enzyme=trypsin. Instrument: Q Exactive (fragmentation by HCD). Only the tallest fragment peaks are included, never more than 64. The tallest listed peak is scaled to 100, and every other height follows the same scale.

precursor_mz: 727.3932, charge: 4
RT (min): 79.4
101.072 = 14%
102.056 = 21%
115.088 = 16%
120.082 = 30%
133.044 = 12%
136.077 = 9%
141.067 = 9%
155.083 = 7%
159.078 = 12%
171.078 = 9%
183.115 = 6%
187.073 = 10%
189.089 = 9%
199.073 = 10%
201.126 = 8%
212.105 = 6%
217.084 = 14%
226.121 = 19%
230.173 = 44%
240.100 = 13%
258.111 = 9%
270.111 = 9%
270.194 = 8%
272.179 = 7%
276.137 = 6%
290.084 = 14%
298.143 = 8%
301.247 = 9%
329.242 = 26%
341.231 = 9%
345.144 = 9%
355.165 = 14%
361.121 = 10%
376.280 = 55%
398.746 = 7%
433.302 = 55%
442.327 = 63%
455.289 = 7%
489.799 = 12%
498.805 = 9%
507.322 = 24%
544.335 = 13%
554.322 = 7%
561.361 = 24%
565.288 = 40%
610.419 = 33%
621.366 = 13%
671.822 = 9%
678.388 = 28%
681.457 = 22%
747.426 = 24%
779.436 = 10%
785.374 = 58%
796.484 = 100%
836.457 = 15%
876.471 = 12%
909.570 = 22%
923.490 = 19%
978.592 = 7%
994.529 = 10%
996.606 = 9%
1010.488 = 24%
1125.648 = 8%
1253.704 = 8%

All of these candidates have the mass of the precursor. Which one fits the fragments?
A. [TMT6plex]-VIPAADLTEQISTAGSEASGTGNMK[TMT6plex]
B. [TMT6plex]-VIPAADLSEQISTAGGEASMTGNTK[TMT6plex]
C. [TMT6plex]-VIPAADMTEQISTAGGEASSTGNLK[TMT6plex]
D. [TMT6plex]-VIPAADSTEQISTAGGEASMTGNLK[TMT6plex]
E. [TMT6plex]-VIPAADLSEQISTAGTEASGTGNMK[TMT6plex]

Answer: E
Matching the b and y ions to the spectrum gives 14 for A, 10 for B, 6 for C, 6 for D and 17 for E.

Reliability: almost certain
Assigned peaks: b6 (796.484) | b2 (442.327) | y1 (376.280) | whole tag (230.173) | b4 (610.419) | y4 (678.388) | b1 (329.242) | y2 (507.322) | b5 (681.457) | b7 (909.570) | imm(E) (102.056) | y7 (923.490) | y6 (836.457) | internal-SE (217.084) | internal-PAAD (355.165) | imm(Q) (101.072) | y3 (621.366) | internal-EQ-H2O (240.100) | internal-GT (159.078) | internal-AD (187.073) | y8 (994.529) | y5 (779.436) | internal-SE-H2O (199.073) | internal-ST-H2O (171.078) | b8 (996.606) | internal-GT-H2O (141.067) | internal-SEQ (345.144) | internal-EQ (258.111) | internal-ST (189.089) | a1 (301.247) | internal-LS (201.126) | b9 (1125.648) | b10 (1253.704) | b8-H2O (978.592) | internal-LS-H2O (183.115)